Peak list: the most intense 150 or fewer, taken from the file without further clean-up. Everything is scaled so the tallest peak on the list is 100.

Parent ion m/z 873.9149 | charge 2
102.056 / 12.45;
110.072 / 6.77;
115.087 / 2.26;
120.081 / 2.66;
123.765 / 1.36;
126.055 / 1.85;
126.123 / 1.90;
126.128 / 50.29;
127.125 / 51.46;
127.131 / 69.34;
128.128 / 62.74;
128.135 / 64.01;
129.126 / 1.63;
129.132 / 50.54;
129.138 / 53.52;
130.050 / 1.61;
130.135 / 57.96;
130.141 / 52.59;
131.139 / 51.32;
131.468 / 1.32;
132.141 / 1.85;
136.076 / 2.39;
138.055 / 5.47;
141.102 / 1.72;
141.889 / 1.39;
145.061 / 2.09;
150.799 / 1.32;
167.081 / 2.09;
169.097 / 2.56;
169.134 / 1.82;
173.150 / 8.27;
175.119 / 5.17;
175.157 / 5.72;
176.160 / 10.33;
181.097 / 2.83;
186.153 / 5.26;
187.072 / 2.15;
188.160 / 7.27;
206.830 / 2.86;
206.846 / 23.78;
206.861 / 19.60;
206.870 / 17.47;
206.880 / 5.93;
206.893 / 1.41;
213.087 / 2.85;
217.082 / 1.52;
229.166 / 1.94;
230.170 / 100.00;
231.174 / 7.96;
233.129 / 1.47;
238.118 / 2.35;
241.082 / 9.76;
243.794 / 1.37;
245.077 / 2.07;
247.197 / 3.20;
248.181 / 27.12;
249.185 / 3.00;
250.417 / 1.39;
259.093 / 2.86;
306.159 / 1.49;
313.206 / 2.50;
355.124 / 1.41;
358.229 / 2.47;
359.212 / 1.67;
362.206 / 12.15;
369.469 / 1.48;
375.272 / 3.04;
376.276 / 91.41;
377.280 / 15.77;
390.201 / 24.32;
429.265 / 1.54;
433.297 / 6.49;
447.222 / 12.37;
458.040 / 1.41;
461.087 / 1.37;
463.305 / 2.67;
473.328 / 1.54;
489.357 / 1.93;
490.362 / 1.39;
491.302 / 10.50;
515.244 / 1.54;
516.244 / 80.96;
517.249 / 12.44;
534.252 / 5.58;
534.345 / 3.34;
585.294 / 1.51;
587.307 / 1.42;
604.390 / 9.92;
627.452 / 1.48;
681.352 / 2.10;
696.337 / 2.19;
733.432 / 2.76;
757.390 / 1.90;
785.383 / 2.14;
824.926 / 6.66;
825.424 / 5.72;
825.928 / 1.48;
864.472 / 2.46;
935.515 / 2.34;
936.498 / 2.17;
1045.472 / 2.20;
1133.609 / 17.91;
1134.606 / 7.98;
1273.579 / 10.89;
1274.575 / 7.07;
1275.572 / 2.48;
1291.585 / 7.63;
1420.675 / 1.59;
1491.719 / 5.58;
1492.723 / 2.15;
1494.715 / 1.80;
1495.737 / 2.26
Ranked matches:
1) [+229.1629]-C[+57.0215]GS[+79.9663]PTAMEIDK[+229.1629] | 98%
Chemical formula: C64[13C]8H122N15[15N]2O26PS2
Calculated monoisotopic mass: 1745.8135 Da
Precursor error: +1.0 ppm
Organism: Homo sapiens
Labelled peaks: imm E (102.056) | tag reporter (126.123) | tag reporter (126.128) | tag reporter (127.125) | tag reporter (127.131) | tag reporter (128.128) | tag reporter (128.135) | tag reporter (129.126) | tag reporter (129.132) | tag reporter (129.138) | tag reporter (130.135) | tag reporter (130.141) | tag reporter (131.139) | tag reporter M+1 (132.141) | cleaved tag (230.170) | cleaved tag M+1 (231.174) | a_1 (362.206) | y_1 (376.276) | y_1 M+1 (377.280) | b_1 (390.201) | b_2 (447.222) | y_2 (491.302) | b_3-H3PO4 (516.244) | b_3-H3PO4 M+1 (517.249) | y_3 (604.390) | y_4 (733.432) | b_6-H3PO4 (785.383) | parent-H3PO4++ (824.926) | parent-H3PO4++ M+1 (825.424) | parent-H3PO4++ M+2 (825.928) | y_5 (864.472) | y_6 (935.515) | b_8-H3PO4 (1045.472) | y_8 (1133.609) | y_8 M+1 (1134.606) | b_10-H3PO4 (1273.579) | b_10-H3PO4 M+1 (1274.575) | b_10-H3PO4 M+2 (1275.572)

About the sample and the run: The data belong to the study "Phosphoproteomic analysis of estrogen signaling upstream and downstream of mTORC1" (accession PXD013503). The sample material stems from Homo sapiens. Experimental condition: strain: MCF-7; material: cells; mixed conditions: estrogen; estrogen plus rapamycin. Instrument of acquisition: Q Exactive.